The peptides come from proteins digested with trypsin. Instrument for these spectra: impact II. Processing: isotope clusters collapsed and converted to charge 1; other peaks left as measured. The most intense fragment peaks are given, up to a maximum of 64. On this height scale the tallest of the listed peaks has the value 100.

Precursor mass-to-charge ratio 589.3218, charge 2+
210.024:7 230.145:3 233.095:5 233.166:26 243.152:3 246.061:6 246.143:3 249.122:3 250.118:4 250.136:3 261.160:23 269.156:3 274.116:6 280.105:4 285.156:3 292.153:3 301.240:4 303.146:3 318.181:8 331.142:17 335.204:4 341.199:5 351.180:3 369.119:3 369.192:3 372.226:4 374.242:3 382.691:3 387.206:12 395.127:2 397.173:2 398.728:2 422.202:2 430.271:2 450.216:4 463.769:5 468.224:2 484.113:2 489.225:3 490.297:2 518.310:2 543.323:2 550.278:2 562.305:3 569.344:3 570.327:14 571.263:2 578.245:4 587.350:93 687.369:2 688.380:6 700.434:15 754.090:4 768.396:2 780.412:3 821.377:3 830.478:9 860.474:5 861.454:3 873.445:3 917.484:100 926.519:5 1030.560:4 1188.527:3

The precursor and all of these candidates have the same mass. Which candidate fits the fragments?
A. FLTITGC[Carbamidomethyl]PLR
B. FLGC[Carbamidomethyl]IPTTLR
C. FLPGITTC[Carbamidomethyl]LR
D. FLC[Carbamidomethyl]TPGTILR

FLGC[Carbamidomethyl]IPTTLR, option B.

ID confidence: 99%
What each peak is: 233.166 -> a2 | 243.152 -> b2-H2O | 261.160 -> b2 | 318.181 -> b3 | 331.142 -> internal-LGC[Carbamidomethyl] | 372.226 -> y3-NH3 | 490.297 -> y4 | 569.344 -> y5-H2O | 570.327 -> y5-NH3 | 587.350 -> y5 | 700.434 -> y6 | 860.474 -> y7 | 917.484 -> y8 | 1030.560 -> y9